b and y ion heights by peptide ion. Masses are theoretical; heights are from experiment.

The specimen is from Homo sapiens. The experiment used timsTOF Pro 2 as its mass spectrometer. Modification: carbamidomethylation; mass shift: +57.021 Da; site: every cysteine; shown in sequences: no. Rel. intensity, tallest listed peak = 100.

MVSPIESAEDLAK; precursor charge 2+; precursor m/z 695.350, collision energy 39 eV
231.1162 61 b2
318.1482 85 b3
331.2340 67 y3
446.2609 93 y4
528.2850 49 b5
575.3035 31 y5
646.3406 48 y6
657.3276 68 b6
733.3727 100 y7
862.4153 66 y8
975.4993 75 y9
1059.4663 32 b10
1072.5521 52 y10
1159.5841 56 y11
1258.6525 44 y12

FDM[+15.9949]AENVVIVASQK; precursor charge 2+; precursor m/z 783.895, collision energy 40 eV
275.1714 22 y2
362.2034 67 y3
410.1380 77 b3
433.2405 83 y4
481.1751 39 b4
532.3090 48 y5
610.2177 37 b5
645.3930 72 y6
724.2607 49 b6
744.4614 72 y7
823.3291 100 b7
843.5298 41 y8
922.3975 28 b8
957.5728 66 y9
1035.4816 9 b9
1086.6154 51 y10
1134.5499 22 b10
1157.6525 45 y11
1304.6879 23 y12
1420.6777 51 b13

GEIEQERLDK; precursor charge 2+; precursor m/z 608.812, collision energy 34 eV
262.1397 37 y2
300.1554 25 b3
429.1980 59 b4
531.3250 46 y4
557.2566 36 b5
660.3675 23 y5
788.4261 66 y6
842.4003 19 b7
917.4687 100 y7
955.4843 19 b8
1030.5527 24 y8
1070.5112 20 b9

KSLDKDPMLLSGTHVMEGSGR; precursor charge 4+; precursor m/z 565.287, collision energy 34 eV
319.1725 34 y3
376.1939 42 y4
444.2453 37 b4
487.2296 14 y9++
505.2365 60 y5
515.7404 69 y10++
559.2564 49 y11++
572.3402 6 b5
615.7984 57 y12++
636.2770 44 y6
672.3405 100 y13++
687.3672 55 b6
735.3454 35 y7
843.9005 38 y16++
872.4043 31 y8
915.4604 19 b8
973.4520 44 y9
1030.4735 52 y10
1117.5055 38 y11
1343.6736 42 y13

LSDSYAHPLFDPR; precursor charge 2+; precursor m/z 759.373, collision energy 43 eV
272.1717 100 y2
387.1987 12 y3
403.1823 17 b4
637.2828 13 b6
647.3511 12 y5
744.4039 47 y6
774.3417 19 b7
871.3945 15 b8
881.4628 18 y7
952.4999 16 y8
984.4785 4 b9
1131.5470 11 b10
1202.5953 2 y10
1246.5739 29 b11
1404.6543 19 y12

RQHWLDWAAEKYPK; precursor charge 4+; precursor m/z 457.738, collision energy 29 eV
244.1656 83 y2
304.6562 100 b4++
407.2289 66 y3
418.7117 83 b6++
422.2259 68 b3
496.7636 5 y8++
511.7514 47 b7++
535.3239 53 y4
547.2700 22 b8++
554.2771 39 y9++
582.7885 53 b9++
608.3052 40 b4
647.3098 63 b10++
664.3665 40 y5
721.3893 36 b5
735.4036 52 y6
806.4407 45 y7
836.4162 50 b6
836.4175 21 y13++
1022.4955 15 b7
1093.5326 23 b8
1107.5470 20 y9
1421.7073 30 b11